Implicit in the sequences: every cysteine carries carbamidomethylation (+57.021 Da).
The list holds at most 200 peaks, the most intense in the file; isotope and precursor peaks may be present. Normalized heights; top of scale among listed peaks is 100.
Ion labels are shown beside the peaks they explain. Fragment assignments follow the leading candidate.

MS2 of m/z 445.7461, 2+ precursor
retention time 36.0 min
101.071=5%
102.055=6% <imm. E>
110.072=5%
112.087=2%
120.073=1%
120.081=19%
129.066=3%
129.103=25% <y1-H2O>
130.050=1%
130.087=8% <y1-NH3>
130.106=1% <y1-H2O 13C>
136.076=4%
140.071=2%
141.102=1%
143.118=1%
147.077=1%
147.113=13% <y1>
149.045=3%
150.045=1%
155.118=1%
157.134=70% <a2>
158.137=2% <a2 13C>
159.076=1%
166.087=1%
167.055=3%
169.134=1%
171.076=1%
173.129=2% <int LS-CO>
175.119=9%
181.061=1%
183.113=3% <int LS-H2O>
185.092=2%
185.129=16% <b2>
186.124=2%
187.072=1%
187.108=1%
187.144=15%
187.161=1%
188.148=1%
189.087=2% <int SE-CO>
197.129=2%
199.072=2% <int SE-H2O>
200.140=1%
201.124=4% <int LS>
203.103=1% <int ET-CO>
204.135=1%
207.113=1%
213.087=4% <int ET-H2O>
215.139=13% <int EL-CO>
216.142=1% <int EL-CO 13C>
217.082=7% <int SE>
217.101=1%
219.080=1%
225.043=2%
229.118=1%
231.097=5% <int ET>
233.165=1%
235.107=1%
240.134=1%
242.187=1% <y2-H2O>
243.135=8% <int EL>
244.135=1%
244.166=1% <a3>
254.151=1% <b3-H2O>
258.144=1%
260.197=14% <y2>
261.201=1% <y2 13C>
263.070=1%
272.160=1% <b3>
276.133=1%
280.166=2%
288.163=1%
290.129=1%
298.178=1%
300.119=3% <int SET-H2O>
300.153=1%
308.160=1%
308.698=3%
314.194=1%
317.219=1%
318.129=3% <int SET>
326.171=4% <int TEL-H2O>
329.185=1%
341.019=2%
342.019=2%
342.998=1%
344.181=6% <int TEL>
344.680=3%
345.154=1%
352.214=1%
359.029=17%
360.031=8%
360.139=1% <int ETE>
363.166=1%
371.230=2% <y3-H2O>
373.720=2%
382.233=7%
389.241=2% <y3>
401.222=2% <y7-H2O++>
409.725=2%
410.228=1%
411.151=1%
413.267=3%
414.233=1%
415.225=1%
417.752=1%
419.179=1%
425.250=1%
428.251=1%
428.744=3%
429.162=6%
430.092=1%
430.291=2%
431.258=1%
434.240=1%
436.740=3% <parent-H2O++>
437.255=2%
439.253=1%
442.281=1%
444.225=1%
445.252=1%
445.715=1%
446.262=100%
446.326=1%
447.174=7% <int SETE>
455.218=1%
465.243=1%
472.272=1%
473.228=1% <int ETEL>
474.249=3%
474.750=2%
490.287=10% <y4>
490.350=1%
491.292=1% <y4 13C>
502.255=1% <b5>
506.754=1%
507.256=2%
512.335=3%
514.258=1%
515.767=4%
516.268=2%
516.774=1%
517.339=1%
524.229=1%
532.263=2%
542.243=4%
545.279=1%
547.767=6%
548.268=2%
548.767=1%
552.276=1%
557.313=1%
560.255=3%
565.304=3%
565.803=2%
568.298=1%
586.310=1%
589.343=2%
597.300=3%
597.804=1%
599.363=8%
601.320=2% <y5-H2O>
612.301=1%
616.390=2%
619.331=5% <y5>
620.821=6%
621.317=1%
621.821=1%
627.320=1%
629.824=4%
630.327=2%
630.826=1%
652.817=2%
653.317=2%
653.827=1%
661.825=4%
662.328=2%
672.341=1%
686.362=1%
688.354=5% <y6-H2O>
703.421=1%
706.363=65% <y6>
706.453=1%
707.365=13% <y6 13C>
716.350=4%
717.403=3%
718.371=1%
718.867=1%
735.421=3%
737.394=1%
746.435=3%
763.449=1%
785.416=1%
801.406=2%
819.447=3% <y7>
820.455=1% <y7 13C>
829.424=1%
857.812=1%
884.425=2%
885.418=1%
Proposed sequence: ALSETELK
Est. probability: 0.99
Modified residues: none
Molecular formula: C38H67N9O15
Calculated mass: 889.4757 Da
Error: +2.2 ppm
Explained intensity: 46%
Cleavages seen: 7 of 7
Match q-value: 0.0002
Protein match: PH and SEC7 domain-containing protein 1 (PSD, A5PKW4)
Precursor neutral mass: 889.478 Da
Order not shown by the fragments: none
Looks chimeric with: GAFSVVRR (2+, m/z 446.26): b2 = 129.07; y1 = 175.12; b3 = 276.13; b4 = 363.17; y3 = 430.29; y5 = 616.39; b7 = 717.40

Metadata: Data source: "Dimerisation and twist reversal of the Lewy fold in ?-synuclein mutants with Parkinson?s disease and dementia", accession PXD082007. Origin (species): Homo sapiens. Sample conditions: material: brain; extract: sarkosyl-insoluble fraction; method: label-free LC-MS/MS, Q Exactive Plus. Digestion protease: trypsin. Acquired with HCD fragmentation.